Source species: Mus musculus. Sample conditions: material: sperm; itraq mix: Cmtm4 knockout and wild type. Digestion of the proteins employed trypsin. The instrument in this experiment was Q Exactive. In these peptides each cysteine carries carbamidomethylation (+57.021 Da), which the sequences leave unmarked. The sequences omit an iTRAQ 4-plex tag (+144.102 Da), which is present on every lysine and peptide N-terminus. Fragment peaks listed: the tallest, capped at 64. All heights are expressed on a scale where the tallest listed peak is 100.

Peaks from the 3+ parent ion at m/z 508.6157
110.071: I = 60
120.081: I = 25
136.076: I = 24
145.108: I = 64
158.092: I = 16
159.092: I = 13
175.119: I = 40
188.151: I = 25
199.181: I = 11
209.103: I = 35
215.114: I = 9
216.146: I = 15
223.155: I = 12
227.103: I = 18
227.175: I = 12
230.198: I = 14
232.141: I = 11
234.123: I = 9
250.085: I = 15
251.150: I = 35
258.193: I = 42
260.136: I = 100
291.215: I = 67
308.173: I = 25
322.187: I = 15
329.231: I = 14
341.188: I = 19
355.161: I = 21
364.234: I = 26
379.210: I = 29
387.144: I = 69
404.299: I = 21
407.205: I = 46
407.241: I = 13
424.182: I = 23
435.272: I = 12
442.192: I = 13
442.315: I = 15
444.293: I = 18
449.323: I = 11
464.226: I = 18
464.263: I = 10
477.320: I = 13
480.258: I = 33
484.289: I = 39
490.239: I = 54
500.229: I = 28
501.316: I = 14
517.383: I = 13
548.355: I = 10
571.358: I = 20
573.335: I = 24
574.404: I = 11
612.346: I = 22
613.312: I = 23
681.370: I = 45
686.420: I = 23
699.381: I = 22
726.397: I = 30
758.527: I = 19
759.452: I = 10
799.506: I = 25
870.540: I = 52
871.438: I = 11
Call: IPEQSVLLLHAC
Certainty: high
Calculated monoisotopic mass: 1522.8299 Da; Error: -3.1 ppm; Backbone bonds with an ion: 9 of 11; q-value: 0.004; Protein match: Aspartate aminotransferase, mitochondrial (Got2, P05202); Position in protein: 201-212; Protein's organism: Mus musculus; Observed mass: 1522.825 Da; Peptide ends: one end was not made by the enzyme; Order taken from the database: P2-E3, A11-C12
Labelled peaks: 250.085 y2+ +AC; 387.144 y3+ +H; 500.229 y4+ +L; 613.312 y5+ +L; 726.397 y6+ +L; 258.193 b1+ +I; 484.289 b3+ +PE; 612.346 b4+ +Q; 699.381 b5+ +S; 681.370 b5-H2O+; 230.198 a1+; 322.187 internal LHA; 355.161 internal PEQ; 364.234 internal LLH; 435.272 internal LLHA; 442.192 internal PEQS; 477.320 internal LLLH; 110.071 Imm-H; 145.108 whole tag